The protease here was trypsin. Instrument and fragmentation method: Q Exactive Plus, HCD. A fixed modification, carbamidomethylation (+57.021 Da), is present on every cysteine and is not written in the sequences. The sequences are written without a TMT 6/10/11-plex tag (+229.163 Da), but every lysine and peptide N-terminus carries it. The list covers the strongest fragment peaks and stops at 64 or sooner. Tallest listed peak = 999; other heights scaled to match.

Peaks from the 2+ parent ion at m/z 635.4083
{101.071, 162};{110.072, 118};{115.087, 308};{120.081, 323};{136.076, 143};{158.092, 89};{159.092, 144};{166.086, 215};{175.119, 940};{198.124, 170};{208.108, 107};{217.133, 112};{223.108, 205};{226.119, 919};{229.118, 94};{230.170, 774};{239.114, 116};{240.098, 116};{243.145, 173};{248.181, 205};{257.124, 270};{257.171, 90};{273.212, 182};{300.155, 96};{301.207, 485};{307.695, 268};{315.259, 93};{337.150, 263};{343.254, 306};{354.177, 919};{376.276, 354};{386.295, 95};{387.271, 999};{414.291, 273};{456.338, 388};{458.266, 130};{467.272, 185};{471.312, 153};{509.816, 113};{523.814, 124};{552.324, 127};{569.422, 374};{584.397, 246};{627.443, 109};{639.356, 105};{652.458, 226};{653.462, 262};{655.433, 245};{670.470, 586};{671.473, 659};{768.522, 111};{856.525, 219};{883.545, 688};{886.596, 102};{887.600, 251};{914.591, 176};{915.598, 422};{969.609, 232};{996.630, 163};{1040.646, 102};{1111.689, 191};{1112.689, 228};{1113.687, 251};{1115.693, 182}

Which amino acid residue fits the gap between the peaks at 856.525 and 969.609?
Delta = 113.084; match: leucine or isoleucine (L/I) (residue mass 113.084).

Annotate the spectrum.
- y1, 175.119
- y3, 387.271
- y8, 856.525
- y9, 969.609
- b1, 301.207
- b2, 414.291
- b3, 471.312
- b4, 584.397
- b5, 655.433
- b6, 768.522
- b7, 883.545
- b8, 996.630
- y1-NH3, 158.092
- a1, 273.212
- a2, 386.295
- a5, 627.443
- int. ALD, 300.155
- tag ion, 230.170

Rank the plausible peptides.
AIGIALDLVR [near certain]